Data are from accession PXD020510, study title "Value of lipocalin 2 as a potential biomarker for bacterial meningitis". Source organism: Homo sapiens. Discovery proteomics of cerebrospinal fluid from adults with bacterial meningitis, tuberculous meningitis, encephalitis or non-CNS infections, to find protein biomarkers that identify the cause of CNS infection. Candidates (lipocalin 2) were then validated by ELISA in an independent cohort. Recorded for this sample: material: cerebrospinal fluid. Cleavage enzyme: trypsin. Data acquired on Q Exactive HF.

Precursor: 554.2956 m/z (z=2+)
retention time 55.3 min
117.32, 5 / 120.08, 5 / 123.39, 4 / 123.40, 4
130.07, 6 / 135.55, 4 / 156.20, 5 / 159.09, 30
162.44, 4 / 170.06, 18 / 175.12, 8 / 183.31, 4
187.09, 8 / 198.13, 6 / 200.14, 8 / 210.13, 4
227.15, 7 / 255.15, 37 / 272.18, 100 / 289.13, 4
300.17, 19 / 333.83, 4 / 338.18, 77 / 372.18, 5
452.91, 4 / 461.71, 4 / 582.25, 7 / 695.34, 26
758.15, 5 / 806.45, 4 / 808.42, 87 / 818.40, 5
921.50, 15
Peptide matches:
1) WILLEDYR: 99%
Mods: none | Formula: C53H78N12O14 | Calculated monoisotopic mass: 1106.5760 Da | Mass error: +0.5 ppm | Share of listed intensity explained: 69% | Protein match: Adenosine deaminase 2 (ADA2, Q9NZK5) | Location: 162-169 | Protein's organism: Homo sapiens | Measured neutral mass: 1106.577 Da
Annotated peaks:
117.32, 5 (?) / 120.08, 5 (?) / 123.39, 4 (?) / 123.40, 4 (?)
130.07, 6 (?) / 135.55, 4 (?) / 156.20, 5 (?) / 159.09, 30 (imm W)
162.44, 4 (?) / 170.06, 18 (?) / 175.12, 8 (y1+) / 183.31, 4 (?)
187.09, 8 (?) / 198.13, 6 (?) / 200.14, 8 (?) / 210.13, 4 (?)
227.15, 7 (?) / 255.15, 37 (?) / 272.18, 100 (a2+) / 289.13, 4 (?)
300.17, 19 (b2+) / 333.83, 4 (?) / 338.18, 77 (y2+) / 372.18, 5 (?)
452.91, 4 (?) / 461.71, 4 (?) / 582.25, 7 (y4+) / 695.34, 26 (y5+)
758.15, 5 (?) / 806.45, 4 (?) / 808.42, 87 (y6+) / 818.40, 5 (?)
921.50, 15 (y7+)